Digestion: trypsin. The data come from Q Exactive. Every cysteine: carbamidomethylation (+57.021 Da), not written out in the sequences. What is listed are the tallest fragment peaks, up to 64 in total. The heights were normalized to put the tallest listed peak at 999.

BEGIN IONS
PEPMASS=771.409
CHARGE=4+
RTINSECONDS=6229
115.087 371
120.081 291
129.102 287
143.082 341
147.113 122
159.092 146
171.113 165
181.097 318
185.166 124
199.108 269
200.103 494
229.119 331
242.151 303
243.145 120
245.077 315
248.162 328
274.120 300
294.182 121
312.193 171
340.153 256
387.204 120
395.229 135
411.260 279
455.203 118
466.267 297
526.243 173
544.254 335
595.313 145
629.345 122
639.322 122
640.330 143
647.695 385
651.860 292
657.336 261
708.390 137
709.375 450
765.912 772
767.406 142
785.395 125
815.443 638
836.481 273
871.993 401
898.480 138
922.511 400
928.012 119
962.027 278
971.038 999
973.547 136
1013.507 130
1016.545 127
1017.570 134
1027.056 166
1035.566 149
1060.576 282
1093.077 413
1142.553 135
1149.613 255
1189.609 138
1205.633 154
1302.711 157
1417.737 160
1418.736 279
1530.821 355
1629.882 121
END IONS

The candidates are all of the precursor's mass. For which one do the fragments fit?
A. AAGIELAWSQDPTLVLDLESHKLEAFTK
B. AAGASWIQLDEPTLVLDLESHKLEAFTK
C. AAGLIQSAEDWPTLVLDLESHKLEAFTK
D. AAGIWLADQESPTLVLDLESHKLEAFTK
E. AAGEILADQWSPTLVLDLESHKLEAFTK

Pick B, AAGASWIQLDEPTLVLDLESHKLEAFTK. Tally of matched b and y ions: 25 for A, 33 for B, 25 for C, 25 for D and 25 for E.

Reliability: almost certain, 99%
Annotation:
115.09 a2
120.08 imm F
129.10 y1-H2O
143.08 b2
147.11 y1
159.09 imm W
171.11 PT-CO internal
181.10 PT-H2O internal
199.11 PT internal
200.10 b3
229.12 LD internal
242.15 IQ internal
245.08 DE internal
248.16 y2
274.12 SW internal
294.18 PTL-H2O internal
312.19 PTL internal
387.20 SWI internal
395.23 y3
411.26 PTLV internal
466.27 y4
526.24 b6-H2O
544.25 b6
595.31 y5
629.35 a7
639.32 b7-H2O
647.70 y17^3
651.86 y11^2
657.34 b7
708.39 y6
709.38 y12^2
765.91 y13^2
785.40 b8
815.44 y14^2
836.48 y7
871.99 y15^2
898.48 b9
922.51 y16^2
962.03 y17-H2O^2
971.04 y17^2
973.55 y8
1013.51 b10
1027.06 y18-NH3^2
1035.57 y18^2
1060.58 y9
1093.08 y19^2
1142.55 b11
1149.61 y20^2
1189.61 y10
1302.71 y11
1417.74 y12
1530.82 y13
1629.88 y14